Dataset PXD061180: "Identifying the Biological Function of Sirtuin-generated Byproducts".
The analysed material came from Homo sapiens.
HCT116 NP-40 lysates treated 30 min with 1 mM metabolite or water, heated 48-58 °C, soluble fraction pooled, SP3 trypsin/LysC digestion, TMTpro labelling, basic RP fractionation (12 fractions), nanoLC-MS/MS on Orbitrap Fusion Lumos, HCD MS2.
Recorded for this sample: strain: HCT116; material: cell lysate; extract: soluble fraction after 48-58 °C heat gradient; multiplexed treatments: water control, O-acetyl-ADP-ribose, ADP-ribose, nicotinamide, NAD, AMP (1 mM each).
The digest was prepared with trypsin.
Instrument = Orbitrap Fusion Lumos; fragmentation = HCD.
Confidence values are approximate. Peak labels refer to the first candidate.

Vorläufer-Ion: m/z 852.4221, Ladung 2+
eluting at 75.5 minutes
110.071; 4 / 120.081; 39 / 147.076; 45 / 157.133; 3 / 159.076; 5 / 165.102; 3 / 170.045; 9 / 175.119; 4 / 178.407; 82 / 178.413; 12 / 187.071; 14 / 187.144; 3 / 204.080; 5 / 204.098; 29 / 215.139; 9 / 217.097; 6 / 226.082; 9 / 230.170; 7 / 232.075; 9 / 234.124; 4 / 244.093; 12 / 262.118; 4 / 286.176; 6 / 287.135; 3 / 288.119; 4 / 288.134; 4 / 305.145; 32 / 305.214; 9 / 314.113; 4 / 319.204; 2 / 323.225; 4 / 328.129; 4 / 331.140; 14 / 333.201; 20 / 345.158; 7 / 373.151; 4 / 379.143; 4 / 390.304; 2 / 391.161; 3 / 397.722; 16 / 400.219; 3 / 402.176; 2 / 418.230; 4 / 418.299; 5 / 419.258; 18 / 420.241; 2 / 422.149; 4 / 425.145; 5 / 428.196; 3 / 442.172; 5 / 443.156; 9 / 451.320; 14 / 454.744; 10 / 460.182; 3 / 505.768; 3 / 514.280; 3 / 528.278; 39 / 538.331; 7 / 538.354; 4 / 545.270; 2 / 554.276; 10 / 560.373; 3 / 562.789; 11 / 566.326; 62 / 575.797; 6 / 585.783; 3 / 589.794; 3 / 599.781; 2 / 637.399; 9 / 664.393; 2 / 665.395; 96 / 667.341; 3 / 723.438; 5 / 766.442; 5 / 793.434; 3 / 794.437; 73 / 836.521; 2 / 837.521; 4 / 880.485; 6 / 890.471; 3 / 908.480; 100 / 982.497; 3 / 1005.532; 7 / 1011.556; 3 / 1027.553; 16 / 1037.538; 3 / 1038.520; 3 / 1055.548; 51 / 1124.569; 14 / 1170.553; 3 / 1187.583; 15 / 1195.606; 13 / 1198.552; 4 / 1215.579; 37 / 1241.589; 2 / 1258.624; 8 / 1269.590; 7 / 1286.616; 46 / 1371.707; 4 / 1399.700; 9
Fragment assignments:
y1 +Q 147.08
y2 +G 204.10
y3 +T 305.15
y4 +I 418.23
b1 +(tmtpro)-N 419.26
b2 +F 566.33
b3 +V 665.40
b4 +E 794.44
b5 +N 908.48
b6 +F 1055.55
b7 +C(cam) 1215.58
b8 +A 1286.62
b9 +I 1399.70
y2-NH3 187.07
y3-H2O 287.14
y3-NH3 288.12
y4-H2O 400.22
b5-H2O 890.47
b6-H2O 1037.54
b6-NH3 1038.52
b7-NH3 1198.55
b8-NH3 1269.59
a2 538.33
a3 637.40
a4 766.44
a5 880.49
a6 1027.55
a7 1187.58
a8 1258.62
a9 1371.71
int. TG 159.08
int. IT-CO 187.14
int. C(cam)A-CO 204.08
int. IT 215.14
int. EN-H2O 226.08
int. C(cam)A 232.08
int. NF-CO 234.12
int. EN 244.09
int. NF 262.12
int. AIT 286.18
int. C(cam)AI 345.16
int. ENF-H2O 373.15
int. FC(cam)A 379.14
int. ENF 391.16
int. NFC(cam) 422.15
imm F 120.08
intact tag 305.21
Candidate: (tmtpro)-NFVENFC(cam)AITGQ (0.99)
Modifications: a TMTpro tag on the N-terminus and carbamidomethylation on C7
Formula: C69[13C]7H115N17[15N]2O23S
Explained intensity: 67%
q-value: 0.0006
Taxon: Homo sapiens
Precursor neutral mass: 1702.830 Da
Residues the ladder does not order: none